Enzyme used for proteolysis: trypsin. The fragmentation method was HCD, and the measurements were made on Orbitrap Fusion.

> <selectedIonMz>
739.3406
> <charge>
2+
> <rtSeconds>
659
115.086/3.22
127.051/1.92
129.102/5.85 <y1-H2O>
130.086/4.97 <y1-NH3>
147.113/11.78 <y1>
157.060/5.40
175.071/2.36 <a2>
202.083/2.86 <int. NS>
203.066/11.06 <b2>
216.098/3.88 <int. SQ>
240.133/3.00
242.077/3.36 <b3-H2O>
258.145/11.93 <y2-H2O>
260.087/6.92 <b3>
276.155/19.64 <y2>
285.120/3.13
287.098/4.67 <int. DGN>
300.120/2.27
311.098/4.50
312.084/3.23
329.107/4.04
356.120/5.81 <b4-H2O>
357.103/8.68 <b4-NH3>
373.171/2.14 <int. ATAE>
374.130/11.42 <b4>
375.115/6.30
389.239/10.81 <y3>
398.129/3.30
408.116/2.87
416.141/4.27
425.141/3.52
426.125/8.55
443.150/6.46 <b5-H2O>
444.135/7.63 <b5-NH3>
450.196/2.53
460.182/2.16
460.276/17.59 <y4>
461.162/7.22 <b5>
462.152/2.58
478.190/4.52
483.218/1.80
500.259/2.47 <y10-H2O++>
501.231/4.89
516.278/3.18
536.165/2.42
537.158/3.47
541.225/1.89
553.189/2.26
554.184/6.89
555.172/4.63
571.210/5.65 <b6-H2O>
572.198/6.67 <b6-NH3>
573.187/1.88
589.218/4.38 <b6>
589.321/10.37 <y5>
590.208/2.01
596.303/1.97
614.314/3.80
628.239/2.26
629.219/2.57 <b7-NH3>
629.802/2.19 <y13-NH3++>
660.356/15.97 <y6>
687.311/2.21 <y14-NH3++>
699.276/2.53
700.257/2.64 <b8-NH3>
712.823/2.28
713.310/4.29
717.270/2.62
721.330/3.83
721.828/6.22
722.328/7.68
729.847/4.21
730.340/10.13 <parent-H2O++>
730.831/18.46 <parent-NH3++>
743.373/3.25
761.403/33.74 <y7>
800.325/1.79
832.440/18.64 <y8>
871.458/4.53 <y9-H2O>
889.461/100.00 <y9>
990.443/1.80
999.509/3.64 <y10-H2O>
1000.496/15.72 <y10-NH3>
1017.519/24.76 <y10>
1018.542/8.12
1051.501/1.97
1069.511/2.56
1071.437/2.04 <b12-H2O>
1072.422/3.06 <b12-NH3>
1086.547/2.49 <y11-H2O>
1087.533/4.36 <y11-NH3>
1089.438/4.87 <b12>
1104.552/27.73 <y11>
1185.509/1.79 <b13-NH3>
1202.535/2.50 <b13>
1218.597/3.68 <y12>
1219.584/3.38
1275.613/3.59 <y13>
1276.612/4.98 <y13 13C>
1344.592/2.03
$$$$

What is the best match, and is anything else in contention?
SDGNSQGATAEAIEK (0.99)

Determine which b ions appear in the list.
b2, b3, b4, b5, b6, b12 and b13.

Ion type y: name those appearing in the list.
y1, y2, y3, y4, y5, y6, y7, y8, y9, y10, y11, y12 and y13.